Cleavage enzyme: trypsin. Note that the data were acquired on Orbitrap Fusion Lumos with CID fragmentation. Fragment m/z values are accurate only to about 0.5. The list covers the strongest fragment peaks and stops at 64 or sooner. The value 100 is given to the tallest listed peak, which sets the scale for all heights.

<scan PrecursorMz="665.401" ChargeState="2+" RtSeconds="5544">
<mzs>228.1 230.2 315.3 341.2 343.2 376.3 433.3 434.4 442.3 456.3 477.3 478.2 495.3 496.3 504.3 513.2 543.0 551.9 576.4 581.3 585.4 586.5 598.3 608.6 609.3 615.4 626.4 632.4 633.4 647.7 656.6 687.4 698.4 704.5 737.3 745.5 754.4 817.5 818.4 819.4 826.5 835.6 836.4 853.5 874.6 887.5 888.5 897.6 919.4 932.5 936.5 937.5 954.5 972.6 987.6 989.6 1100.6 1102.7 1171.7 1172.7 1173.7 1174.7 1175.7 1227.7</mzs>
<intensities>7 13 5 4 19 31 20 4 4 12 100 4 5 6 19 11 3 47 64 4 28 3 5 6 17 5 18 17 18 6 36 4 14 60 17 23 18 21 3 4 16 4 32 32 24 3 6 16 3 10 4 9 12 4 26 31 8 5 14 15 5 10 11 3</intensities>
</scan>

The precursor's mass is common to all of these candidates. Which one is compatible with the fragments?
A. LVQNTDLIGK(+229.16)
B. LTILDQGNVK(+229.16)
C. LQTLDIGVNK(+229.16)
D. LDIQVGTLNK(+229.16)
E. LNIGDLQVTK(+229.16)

E
Counting the matched b and y ions gives 8 for A, 3 for B, 7 for C, 5 for D and 18 for E.

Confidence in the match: 0.99
Matched peaks:
376.3,y1
477.3,y2
576.4,y3
704.5,y4
817.5,y5
932.5,y6
989.6,y7
1102.7,y8
551.9,y8 2+
228.1,b2
341.2,b3
513.2,b5
626.4,b6
754.4,b7
853.5,b8
954.5,b9
687.4,y4-NH3
972.6,y7-NH3
496.3,b5-NH3
609.3,b6-NH3
737.3,b7-NH3
835.6,b8-H2O
836.4,b8-NH3
936.5,b9-H2O
937.5,b9-NH3
598.3,a6
656.6,p-H2O 2+
478.2,y2 M+1
818.4,y5 M+1